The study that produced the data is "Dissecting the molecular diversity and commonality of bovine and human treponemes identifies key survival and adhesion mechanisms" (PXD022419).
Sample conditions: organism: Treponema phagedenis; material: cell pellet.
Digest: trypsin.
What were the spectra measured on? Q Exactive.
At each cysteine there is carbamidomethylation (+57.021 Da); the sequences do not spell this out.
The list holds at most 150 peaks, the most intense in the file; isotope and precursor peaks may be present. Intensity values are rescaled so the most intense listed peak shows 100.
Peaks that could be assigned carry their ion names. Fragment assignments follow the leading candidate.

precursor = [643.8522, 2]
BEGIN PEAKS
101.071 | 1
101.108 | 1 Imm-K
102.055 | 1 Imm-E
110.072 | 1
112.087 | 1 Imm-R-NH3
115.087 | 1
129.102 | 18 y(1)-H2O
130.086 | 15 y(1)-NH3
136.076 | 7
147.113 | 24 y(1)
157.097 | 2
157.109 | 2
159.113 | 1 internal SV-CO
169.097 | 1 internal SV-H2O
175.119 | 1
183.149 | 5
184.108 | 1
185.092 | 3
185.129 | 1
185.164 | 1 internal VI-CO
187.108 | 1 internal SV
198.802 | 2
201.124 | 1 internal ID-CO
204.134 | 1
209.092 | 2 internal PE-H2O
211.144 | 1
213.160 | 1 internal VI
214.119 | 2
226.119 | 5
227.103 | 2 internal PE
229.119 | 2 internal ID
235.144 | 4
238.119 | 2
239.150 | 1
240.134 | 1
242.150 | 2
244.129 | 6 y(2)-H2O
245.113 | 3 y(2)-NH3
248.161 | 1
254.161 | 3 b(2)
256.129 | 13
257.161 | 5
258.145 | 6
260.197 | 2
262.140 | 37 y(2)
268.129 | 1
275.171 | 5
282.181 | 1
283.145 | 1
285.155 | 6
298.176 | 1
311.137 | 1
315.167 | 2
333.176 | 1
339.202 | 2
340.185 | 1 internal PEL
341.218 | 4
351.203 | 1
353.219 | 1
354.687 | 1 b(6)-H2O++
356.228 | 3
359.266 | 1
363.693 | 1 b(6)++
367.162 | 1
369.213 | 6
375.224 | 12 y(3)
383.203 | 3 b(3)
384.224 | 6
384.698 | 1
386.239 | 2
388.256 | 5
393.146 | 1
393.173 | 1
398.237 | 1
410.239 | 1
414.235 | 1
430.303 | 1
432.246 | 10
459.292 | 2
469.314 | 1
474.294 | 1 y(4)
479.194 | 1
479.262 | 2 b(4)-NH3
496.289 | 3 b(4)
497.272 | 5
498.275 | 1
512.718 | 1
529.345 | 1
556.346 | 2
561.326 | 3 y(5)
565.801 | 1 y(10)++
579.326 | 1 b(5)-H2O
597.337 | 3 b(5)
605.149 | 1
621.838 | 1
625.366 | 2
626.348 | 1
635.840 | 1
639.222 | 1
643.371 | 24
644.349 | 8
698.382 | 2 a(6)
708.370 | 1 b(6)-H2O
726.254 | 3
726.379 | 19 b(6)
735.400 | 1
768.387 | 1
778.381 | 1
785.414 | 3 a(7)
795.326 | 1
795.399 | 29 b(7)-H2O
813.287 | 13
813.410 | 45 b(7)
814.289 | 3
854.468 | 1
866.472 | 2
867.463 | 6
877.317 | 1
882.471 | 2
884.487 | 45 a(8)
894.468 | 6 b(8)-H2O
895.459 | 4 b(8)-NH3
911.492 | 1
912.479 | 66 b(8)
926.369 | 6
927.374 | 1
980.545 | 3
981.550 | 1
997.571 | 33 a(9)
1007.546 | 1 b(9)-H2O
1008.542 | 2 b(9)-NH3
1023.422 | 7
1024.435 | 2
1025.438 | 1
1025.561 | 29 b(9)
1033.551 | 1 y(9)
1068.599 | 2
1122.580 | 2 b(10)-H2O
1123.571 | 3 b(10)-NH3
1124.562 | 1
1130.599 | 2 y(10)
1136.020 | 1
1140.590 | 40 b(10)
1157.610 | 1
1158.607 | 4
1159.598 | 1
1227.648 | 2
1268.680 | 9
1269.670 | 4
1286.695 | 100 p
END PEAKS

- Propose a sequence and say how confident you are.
  RPELTESVIDK (99%)